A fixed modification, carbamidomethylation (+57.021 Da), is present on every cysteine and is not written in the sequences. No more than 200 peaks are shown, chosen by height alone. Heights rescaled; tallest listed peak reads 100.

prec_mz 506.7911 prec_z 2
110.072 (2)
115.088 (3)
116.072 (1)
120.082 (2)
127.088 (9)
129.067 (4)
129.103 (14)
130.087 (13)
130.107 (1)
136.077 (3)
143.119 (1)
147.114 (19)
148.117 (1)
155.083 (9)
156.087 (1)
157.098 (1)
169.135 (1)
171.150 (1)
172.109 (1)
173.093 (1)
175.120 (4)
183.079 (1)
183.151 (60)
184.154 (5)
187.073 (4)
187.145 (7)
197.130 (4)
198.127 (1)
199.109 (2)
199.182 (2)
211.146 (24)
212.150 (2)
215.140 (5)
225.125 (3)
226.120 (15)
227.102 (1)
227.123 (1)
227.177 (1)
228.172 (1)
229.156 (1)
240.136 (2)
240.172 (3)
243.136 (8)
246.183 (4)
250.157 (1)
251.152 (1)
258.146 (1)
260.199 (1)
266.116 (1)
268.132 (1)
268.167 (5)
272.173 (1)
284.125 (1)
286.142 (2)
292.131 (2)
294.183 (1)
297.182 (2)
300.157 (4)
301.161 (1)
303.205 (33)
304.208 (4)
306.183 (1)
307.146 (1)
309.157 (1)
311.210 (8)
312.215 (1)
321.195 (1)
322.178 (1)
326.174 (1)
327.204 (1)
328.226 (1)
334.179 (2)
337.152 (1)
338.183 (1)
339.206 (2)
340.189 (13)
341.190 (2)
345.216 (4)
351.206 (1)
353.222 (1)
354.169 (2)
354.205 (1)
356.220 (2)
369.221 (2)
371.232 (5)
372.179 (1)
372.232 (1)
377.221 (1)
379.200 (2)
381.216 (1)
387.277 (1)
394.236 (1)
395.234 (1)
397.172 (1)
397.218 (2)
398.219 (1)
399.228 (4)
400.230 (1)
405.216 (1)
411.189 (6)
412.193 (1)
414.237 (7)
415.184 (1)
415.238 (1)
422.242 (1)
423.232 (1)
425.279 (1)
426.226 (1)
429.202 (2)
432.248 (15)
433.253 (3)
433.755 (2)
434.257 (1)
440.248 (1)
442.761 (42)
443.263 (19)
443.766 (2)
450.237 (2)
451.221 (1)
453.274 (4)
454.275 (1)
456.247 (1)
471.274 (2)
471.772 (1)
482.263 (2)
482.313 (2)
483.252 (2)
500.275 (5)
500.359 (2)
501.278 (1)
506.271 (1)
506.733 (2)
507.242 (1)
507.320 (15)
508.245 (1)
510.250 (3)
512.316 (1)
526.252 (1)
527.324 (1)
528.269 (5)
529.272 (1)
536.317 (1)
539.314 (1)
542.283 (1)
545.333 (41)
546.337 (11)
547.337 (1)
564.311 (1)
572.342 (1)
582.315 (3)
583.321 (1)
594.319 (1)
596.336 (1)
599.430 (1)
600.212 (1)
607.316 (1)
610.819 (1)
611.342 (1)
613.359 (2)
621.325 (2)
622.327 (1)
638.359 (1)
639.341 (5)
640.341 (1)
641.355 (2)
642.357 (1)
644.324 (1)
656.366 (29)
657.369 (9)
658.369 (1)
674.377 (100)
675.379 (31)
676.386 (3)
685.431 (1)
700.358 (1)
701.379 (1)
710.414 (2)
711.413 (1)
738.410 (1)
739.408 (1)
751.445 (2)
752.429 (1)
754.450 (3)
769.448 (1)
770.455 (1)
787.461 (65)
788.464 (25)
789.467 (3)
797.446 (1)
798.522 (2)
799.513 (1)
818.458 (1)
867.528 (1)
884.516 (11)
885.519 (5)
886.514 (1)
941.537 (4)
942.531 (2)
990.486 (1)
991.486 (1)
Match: AGPLELEGVK 99%
Precursor mass error: +7.5 ppm
Explained intensity: 80%
Bonds covered: 9 of 9
Marked peaks:
int. GP-CO: 127.088
b(2): 129.067
y(1)-H2O: 129.103
y(1)-NH3: 130.087
y(1)-H2O 13C: 130.107
y(1): 147.114
y(1) 13C: 148.117
int. GP: 155.083
int. GP 13C: 156.087
int. GV: 157.098
int. PL-CO: 183.151
int. PL-CO 13C: 184.154
int. EG: 187.073
a(3): 198.127
int. PL: 211.146
int. PL 13C: 212.150
int. LE-CO: 215.140
int. LE-H2O: 225.125
b(3): 226.120
b(3) 13C: 227.123
y(2)-H2O: 228.172
y(2)-NH3: 229.156
int. LE: 243.136
y(2): 246.183
int. EGV-H2O: 268.132
int. GPL: 268.167
int. EGV: 286.142
int. LEG: 300.157
int. LEG 13C: 301.161
y(3): 303.205
y(3) 13C: 304.208
a(4): 311.210
a(4) 13C: 312.215
b(4)-H2O: 321.195
int. PLE-H2O: 322.178
b(4): 339.206
int. PLE: 340.189
int. PLE 13C: 341.190
int. ELE-H2O: 354.169
int. LEL: 356.220
int. ELE: 372.179
y(7)++: 394.236
int. LEGV: 399.228
int. LEGV 13C: 400.230
y(4)-H2O: 414.237
y(4)-H2O 13C: 415.238
int. ELEG: 429.202
y(4): 432.248
y(4) 13C: 433.253
y(4) 13C2: 434.257
y(8)++: 442.761
y(8)++ 13C: 443.263
y(8)++ 13C2: 443.766
b(5)-H2O: 450.237
int. PLEL: 453.274
int. PLEL 13C: 454.275
y(9)++: 471.274
y(9)++ 13C: 471.772
y(5)-H2O: 527.324
y(5): 545.333
y(5) 13C: 546.337
y(5) 13C2: 547.337
int. PLELE: 582.315
int. PLELE 13C: 583.321
int. PLELEG: 639.341
int. PLELEG 13C: 640.341
y(6)-H2O: 656.366
y(6)-H2O 13C: 657.369
y(6)-H2O 13C2: 658.369
y(6): 674.377
y(6) 13C: 675.379
y(6) 13C2: 676.386
y(7)-H2O: 769.448
y(7)-H2O 13C: 770.455
y(7): 787.461
y(7) 13C: 788.464
y(7) 13C2: 789.467
y(8): 884.516
y(8) 13C: 885.519
y(8) 13C2: 886.514
y(9): 941.537

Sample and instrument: The sample analysed here came from Homo sapiens. Fragment ions were generated by HCD.